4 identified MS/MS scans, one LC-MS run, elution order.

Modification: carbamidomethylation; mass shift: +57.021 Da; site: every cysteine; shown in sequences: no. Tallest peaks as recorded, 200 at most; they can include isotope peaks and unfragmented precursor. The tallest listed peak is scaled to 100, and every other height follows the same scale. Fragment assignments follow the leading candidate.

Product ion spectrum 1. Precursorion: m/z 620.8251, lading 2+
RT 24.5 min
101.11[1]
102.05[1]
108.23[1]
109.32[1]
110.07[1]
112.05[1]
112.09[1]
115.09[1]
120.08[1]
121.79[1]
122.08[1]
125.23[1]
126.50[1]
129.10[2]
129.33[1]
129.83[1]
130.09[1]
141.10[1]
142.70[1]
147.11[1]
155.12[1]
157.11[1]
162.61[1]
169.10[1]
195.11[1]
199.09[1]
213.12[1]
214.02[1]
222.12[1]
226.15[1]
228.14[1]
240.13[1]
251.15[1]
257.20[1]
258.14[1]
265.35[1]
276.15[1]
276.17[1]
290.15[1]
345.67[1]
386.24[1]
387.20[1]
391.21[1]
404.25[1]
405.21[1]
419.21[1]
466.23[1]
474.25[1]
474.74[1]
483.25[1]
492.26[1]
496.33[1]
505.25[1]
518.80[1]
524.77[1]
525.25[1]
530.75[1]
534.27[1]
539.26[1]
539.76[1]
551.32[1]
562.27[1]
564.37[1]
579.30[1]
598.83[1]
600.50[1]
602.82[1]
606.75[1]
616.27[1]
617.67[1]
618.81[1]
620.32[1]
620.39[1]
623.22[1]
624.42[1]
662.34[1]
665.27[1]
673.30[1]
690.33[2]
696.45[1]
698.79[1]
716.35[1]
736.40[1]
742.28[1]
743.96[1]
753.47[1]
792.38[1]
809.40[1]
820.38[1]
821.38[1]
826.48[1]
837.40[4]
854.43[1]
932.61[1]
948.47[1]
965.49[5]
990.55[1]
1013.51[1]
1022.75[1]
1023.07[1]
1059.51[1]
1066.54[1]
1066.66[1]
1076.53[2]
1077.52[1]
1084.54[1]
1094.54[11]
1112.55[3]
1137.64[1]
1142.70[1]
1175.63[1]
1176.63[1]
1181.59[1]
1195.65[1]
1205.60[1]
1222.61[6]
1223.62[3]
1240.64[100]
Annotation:
imm(K)	101.11
imm(E)	102.05
imm(R-NH3)	112.09
imm(F)	120.08
y1-H2O	129.10
y1-NH3	130.09
y1	147.11
b2	228.14
y2-H2O	258.14
y2	276.15
b6²⁺	345.67
y3-H2O	386.24
b3	391.21
y3	404.25
b7²⁺	419.21
b8-H2O²⁺	474.25
b8-NH3²⁺	474.74
b8²⁺	483.25
b4	505.25
a5	534.27
y4	551.32
b5	562.27
a6	662.34
b6-NH3	673.30
b6	690.33
y6	736.40
a7	809.40
b7-NH3	820.38
b7-NH3 iso1	821.38
b7	837.40
b8-NH3	948.47
b8	965.49
y8	1013.51
a9	1066.54
b9-H2O	1076.53
b9-NH3	1077.52
y9	1084.54
b9	1094.54
p	1240.64
Suggested sequence: RAYNGQFKEK
Conf.: probable, 90%
Mods: none | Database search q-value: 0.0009 | Organism: Homo sapiens

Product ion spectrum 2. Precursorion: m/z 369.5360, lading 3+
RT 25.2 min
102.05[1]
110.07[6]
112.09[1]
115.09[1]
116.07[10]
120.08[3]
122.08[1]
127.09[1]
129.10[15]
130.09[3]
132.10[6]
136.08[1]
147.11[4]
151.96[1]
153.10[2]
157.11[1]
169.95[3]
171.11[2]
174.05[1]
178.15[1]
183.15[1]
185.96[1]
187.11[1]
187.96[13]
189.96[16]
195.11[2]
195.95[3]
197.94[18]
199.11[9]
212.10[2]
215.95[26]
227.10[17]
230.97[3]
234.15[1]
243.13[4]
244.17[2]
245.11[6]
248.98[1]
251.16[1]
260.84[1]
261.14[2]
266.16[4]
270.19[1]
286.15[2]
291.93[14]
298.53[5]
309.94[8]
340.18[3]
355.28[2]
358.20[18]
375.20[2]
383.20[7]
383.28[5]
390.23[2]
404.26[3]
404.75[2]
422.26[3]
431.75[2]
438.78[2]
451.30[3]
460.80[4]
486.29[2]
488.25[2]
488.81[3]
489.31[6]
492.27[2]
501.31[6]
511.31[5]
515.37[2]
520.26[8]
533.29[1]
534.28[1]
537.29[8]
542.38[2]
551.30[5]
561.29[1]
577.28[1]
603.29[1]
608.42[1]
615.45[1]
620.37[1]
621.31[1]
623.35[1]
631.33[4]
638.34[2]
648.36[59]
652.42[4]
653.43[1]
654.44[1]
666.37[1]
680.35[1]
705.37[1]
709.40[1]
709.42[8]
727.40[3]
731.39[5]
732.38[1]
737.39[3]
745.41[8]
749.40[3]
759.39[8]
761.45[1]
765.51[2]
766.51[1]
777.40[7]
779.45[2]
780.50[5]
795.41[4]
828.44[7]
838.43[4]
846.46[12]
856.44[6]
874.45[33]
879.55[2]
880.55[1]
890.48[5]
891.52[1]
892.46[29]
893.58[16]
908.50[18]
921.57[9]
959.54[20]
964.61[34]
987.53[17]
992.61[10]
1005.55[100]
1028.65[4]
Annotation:
imm(E)	102.05
imm(H)	110.07
imm(R-NH3)	112.09
y1	132.10
a2	171.11
b2	199.11
y2-H2O	243.13
y2	261.14
y3-H2O	340.18
y3	358.20
b6²⁺	375.20
int PER	383.20
y6²⁺	390.23
int RHK	422.26
y4	486.29
b8²⁺	488.25
int PERH	520.26
int ERHK	551.30
b5-H2O	603.29
b5	621.31
y5	623.35
int PERHK	648.36
b6-H2O	731.39
b6-NH3	732.38
int PERHKP	745.41
b6	749.40
y6-H2O	761.45
y6	779.45
b7-H2O	828.44
b7	846.46
y7-H2O	890.48
y7	908.50
y8-H2O	987.53
y8	1005.55
Suggested sequence: TPERHKPEL
Conf.: confident, 99%
Mods: none | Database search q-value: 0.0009 | Organism: Homo sapiens

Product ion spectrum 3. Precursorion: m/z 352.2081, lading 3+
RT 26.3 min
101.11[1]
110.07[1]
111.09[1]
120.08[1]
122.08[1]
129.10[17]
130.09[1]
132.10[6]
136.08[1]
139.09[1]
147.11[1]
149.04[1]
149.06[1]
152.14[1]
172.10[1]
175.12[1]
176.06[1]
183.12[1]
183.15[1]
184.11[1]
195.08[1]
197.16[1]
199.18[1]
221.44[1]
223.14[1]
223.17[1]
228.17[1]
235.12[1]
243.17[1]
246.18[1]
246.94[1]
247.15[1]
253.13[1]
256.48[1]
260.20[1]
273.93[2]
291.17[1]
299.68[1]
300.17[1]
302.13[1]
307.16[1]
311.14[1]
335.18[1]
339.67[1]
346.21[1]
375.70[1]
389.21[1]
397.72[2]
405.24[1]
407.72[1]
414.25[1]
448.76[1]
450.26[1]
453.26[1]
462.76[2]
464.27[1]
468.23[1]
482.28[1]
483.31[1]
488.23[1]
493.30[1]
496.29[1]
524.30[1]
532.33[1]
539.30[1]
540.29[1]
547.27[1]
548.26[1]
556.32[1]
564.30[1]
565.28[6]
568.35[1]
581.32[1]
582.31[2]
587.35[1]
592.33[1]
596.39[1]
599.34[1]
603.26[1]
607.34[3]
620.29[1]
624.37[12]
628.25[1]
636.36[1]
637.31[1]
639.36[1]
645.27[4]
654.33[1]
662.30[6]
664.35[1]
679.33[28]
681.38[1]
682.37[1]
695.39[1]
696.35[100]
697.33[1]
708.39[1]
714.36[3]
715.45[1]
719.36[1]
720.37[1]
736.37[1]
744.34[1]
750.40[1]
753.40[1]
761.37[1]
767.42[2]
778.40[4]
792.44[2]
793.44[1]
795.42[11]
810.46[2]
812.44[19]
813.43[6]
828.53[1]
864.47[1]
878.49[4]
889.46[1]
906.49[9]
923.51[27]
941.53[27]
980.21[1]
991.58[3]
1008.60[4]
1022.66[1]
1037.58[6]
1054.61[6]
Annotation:
imm(K)	101.11
y1	132.10
a2	184.11
b2-NH3	195.08
int VK	228.17
y2-NH3	243.17
y2	260.20
b5²⁺	291.17
b6-H2O²⁺	339.67
p-H2O³⁺	346.21
b7-H2O²⁺	389.21
b8-H2O²⁺	453.26
b4	524.30
b5-NH3	564.30
b5	581.32
int PRRGD	582.31
b6-NH3	679.33
int PRRGDV	681.38
b6	696.35
b7-NH3	778.40
b7	795.42
b8-NH3	906.49
b8	923.51
p	1054.61
Suggested sequence: NPRRGDVKL
Conf.: confident, 98%
Mods: none | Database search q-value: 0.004 | Organism: Homo sapiens

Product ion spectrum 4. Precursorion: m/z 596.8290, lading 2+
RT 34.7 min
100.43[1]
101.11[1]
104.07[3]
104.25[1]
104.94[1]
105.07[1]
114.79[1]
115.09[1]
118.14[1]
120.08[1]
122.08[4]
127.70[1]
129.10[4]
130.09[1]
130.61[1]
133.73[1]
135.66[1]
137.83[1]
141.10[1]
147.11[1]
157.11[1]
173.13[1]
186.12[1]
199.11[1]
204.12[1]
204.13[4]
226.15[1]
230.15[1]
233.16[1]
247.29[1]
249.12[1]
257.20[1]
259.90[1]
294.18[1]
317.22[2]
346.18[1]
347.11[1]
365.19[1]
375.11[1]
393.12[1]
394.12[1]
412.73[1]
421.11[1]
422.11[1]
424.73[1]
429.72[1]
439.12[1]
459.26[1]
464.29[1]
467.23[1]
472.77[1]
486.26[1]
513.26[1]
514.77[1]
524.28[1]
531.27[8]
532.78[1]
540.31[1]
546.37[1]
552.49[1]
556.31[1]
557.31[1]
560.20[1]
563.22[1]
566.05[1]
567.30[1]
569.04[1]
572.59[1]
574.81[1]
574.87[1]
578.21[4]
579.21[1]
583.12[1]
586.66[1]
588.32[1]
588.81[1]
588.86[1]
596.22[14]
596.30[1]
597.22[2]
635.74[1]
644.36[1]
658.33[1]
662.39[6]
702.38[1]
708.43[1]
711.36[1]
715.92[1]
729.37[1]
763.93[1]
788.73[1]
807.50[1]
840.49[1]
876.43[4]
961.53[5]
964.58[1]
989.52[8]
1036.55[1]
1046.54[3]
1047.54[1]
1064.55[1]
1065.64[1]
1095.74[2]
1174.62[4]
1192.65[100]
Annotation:
imm(K)	101.11
imm(F)	120.08
y1-H2O	129.10
y1-NH3	130.09
y1	147.11
y2-H2O	186.12
y2	204.13
y3	317.22
int PTF	346.18
b6²⁺	365.19
b7-H2O²⁺	429.72
y4	464.29
b8-H2O²⁺	486.26
b4-H2O	513.26
b9-H2O²⁺	514.77
b4	531.27
p-NH3²⁺	588.32
p-NH3²⁺ iso1	588.81
y6	662.39
b6-H2O	711.36
b6	729.37
b7	876.43
a8	961.53
b8	989.52
y9	1036.55
b9	1046.54
b9 iso1	1047.54
p	1192.65
Suggested sequence: RMKDPTFLGK
Conf.: probable, 90%
Mods: none | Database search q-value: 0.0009 | Organism: Homo sapiens

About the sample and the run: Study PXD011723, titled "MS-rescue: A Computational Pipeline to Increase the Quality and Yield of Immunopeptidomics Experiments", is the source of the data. Biological source: Homo sapiens. The samples were not digested with a protease. Acquisition was done on Orbitrap Fusion Lumos.